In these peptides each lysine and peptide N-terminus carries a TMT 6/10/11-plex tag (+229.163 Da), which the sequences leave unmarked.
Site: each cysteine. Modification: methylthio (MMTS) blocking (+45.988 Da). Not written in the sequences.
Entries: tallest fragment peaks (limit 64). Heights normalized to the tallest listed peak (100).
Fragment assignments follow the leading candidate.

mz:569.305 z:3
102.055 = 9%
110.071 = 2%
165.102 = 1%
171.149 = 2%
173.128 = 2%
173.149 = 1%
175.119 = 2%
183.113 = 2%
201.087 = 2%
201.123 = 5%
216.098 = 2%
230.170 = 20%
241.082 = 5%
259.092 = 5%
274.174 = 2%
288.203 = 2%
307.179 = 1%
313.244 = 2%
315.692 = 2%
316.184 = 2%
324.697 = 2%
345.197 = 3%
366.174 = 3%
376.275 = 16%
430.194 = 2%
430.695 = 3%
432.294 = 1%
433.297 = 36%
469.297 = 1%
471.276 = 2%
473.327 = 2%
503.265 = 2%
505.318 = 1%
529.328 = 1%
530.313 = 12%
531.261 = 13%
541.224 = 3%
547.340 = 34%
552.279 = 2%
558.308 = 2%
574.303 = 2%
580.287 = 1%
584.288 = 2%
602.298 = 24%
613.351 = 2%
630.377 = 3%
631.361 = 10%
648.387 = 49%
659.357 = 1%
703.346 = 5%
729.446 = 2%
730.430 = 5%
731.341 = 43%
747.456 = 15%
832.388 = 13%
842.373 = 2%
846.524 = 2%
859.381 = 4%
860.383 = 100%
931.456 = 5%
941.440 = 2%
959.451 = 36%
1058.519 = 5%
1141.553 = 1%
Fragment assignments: y1+ +K at 376.275; y2+ +G at 433.297; y3+ +N at 547.340; y3++ at 274.174; y4+ +T at 648.387; y4++ at 324.697; y5+ +V at 747.456; y6+ +V at 846.524; b1+ +D at 345.197; b3+ +GE at 531.261; b4+ +A at 602.298; b5+ +E at 731.341; b6+ +E at 860.383; b7+ +V at 959.451; b8+ +V at 1058.519; y3-H2O+ at 529.328; y3-NH3+ at 530.313; y4-H2O+ at 630.377; y4-NH3+ at 631.361; y4-H2O++ at 315.692; y4-NH3++ at 316.184; y5-H2O+ at 729.446; y5-NH3+ at 730.430; b4-H2O+ at 584.288; b6-H2O+ at 842.373; b7-H2O+ at 941.440; b9-H2O+ at 1141.553; a3+ at 503.265; a4+ at 574.303; a5+ at 703.346; a6+ at 832.388; a7+ at 931.456; internal-VT-CO at 173.128; internal-VT-H2O at 183.113; internal-EA at 201.087; internal-VT at 201.123; internal-TN at 216.098; internal-EE-H2O at 241.082; internal-EE at 259.092; immonium E at 102.055; intact tag at 230.170
Candidate: DGEAEEVVTNGK
Posterior probability: 99%
Other candidates: none
Modified residues: only the fixed ones
Molecular formula: C66[13C]8H122N16[15N]2O27
Calculated mass: 1704.8936 Da
Explained intensity: 92%
Bonds covered: 10 of 11
Species: Mus musculus
Precursor neutral mass: 1704.893 Da

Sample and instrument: Taxon: Mus musculus. Conditions of this sample: strain: C57BL/6J; material: quadriceps muscle; extract: TiO2 phosphopeptide enrichment (acetyl-lysine flow-through); sex: male; mixed groups: young, aged, aged + Corylin, pooled reference. Cleavage enzyme: trypsin. The measurements were made on Orbitrap Fusion Lumos.